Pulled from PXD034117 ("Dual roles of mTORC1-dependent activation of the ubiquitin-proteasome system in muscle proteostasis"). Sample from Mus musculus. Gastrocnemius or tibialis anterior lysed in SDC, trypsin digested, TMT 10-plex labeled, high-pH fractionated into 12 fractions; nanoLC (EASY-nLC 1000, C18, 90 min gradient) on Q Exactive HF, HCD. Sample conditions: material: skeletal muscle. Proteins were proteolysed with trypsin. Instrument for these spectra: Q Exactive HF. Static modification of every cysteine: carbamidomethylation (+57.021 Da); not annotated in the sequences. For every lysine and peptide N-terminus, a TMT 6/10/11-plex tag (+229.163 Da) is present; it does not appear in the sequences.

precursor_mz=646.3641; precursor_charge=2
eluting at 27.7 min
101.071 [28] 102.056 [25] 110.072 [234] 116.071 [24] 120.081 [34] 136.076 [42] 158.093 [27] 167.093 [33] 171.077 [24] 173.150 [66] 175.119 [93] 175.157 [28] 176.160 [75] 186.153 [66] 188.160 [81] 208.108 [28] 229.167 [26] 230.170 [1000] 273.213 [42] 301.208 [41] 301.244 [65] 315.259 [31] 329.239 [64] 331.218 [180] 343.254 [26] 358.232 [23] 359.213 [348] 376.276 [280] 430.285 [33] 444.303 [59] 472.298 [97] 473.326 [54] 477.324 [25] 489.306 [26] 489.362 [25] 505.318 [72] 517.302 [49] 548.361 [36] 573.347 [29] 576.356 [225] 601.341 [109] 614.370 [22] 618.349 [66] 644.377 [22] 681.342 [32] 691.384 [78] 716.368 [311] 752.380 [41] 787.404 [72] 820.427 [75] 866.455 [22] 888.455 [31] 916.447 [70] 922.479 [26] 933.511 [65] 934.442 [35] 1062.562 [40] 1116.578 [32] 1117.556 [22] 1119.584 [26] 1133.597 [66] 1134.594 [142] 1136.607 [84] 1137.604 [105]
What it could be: {"ELEDAEK": "70%", "EIEDAEK": "30%"}
I/L variants: identical fragment masses.
Neutral mass: 1290.714 Da
Labelled peaks for the first candidate: 102.056 E immonium | 230.170 whole tag | 331.218 a(1) | 359.213 b(1) | 376.276 y(1) | 444.303 a(2) | 472.298 b(2) | 505.318 y(2) | 573.347 a(3) | 576.356 y(3) | 601.341 b(3) | 691.384 y(4) | 716.368 b(4) | 787.404 b(5) | 820.427 y(5) | 888.455 a(6) | 916.447 b(6) | 933.511 y(6)